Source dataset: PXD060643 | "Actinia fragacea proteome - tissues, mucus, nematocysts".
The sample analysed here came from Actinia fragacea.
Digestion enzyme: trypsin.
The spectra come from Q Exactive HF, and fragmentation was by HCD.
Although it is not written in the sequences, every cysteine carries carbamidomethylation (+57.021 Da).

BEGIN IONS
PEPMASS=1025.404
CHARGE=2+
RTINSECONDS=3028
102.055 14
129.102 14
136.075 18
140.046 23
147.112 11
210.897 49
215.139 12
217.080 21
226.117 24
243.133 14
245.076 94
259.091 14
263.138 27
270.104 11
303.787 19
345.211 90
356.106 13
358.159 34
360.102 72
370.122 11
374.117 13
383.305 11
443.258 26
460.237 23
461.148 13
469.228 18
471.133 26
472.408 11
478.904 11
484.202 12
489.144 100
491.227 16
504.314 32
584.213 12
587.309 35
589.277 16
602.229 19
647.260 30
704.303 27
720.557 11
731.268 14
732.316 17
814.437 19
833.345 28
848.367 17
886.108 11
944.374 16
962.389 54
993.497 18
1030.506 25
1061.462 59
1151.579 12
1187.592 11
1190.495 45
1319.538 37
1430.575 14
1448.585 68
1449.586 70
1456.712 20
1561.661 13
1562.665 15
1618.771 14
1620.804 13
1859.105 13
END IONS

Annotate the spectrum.
147.112 y1 +K | 345.211 y3 +PT | 460.237 y4 +D | 589.277 y5 +E | 704.303 y6 +D | 833.345 y7 +E | 962.389 y8 +E | 1061.462 y9 +V | 1190.495 y10 +E | 1319.538 y11 +E | 1448.585 y12 +E | 1561.661 y13 +I | 245.076 b2 +DE | 360.102 b3 +D | 489.144 b4 +E | 602.229 b5 +I | 731.268 b6 +E | 129.102 y1-H2O | 944.374 y8-H2O | 1430.575 y12-H2O | 471.133 b4-H2O | 584.213 b5-H2O | 217.080 a2 | 461.148 a4 | 215.139 internal-EI-CO | 243.133 internal-EI | 259.091 internal-EE | 356.106 internal-EDE-H2O | 358.159 internal-DEI | 374.117 internal-EDE | 102.055 imm. E | 1449.586 y12 13C | 1562.665 y13 13C

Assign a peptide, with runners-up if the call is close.
#1 DEDEIEEEVEEDEDPTK	very strong, 99%

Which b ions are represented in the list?
b2, b3, b4, b5 and b6.